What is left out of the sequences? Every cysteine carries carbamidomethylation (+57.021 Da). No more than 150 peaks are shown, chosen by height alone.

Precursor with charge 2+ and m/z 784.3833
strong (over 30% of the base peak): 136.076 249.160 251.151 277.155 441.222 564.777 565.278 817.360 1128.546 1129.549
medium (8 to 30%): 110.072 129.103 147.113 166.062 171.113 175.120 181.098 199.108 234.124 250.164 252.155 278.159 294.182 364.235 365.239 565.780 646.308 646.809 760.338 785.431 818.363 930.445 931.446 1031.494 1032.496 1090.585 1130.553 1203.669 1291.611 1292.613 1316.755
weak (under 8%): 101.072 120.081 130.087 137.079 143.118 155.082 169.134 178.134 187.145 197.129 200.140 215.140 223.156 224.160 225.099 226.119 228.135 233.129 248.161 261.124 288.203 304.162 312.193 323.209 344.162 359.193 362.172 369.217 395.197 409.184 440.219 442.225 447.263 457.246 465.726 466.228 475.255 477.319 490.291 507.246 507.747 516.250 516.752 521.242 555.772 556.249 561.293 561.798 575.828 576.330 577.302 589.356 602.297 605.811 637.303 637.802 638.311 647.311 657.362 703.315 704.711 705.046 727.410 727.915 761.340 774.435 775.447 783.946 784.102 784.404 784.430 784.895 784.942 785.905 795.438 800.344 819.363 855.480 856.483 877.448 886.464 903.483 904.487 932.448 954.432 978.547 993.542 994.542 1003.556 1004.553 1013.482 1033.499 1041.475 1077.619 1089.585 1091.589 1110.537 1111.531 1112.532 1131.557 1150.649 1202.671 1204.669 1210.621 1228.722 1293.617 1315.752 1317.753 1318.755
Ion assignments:
110.07 → immonium H
120.08 → immonium F
136.08 → immonium Y
137.08 → immonium Y M+1
143.12 → internal IG-CO
171.11 → internal IG
175.12 → y1
181.10 → internal PT-H2O
187.15 → internal TI-CO
197.13 → internal TI-H2O
199.11 → internal PT
215.14 → internal TI
228.14 → internal IGG
233.13 → internal YP-CO
249.16 → a2
250.16 → a2 M+1
261.12 → internal YP
277.16 → b2
278.16 → b2 M+1
294.18 → internal PTI-H2O
304.16 → y2
312.19 → internal PTI
344.16 → internal YPT-H2O
362.17 → internal YPT
369.22 → internal PTIG
409.18 → y7²⁺
440.22 → b3
441.22 → y3
442.23 → y3 M+1
465.73 → y8²⁺
466.23 → y8²⁺ M+1
475.26 → internal IYPT
507.25 → y9-H2O²⁺
507.75 → y9-H2O²⁺ M+1
516.25 → y9²⁺
516.75 → y9²⁺ M+1
555.77 → y10-H2O²⁺
556.25 → y4
564.78 → y10²⁺
565.28 → y10²⁺ M+1
565.78 → y10²⁺ M+2
637.30 → y11-H2O²⁺
637.80 → y11-H2O²⁺ M+1
646.31 → y11²⁺
646.81 → y11²⁺ M+1
647.31 → y11²⁺ M+2
703.32 → y5
760.34 → y6
761.34 → y6 M+1
817.36 → y7
818.36 → y7 M+1
819.36 → y7 M+2
930.45 → y8
931.45 → y8 M+1
932.45 → y8 M+2
1013.48 → y9-H2O
1031.49 → y9
1032.50 → y9 M+1
1033.50 → y9 M+2
1110.54 → y10-H2O
1111.53 → y10-H2O M+1
1112.53 → y10-H2O M+2
1128.55 → y10
1129.55 → y10 M+1
1130.55 → y10 M+2
1131.56 → y10 M+3
1291.61 → y11
1292.61 → y11 M+1
1293.62 → y11 M+2
Candidate: YIYPTIGGFDHER
Assignment confidence: very high
Modifications: none
Elemental formula: C73H102N18O21
Theoretical neutral mass: 1566.7467 Da
Precursor mass error: +3.4 ppm
Backbone bonds with an ion: 11 of 12
Protein: NBAS subunit of NRZ tethering complex (NBAS, A2RRP1)
Position in protein: 1746-1758
Organism: Homo sapiens
Observed mass: 1566.752 Da

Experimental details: The sample derives from Homo sapiens. The sample: material: bladder tissue; method: LC-MS/MS, Q Exactive HF. The proteins underwent trypsin digestion. Which fragmentation method? HCD.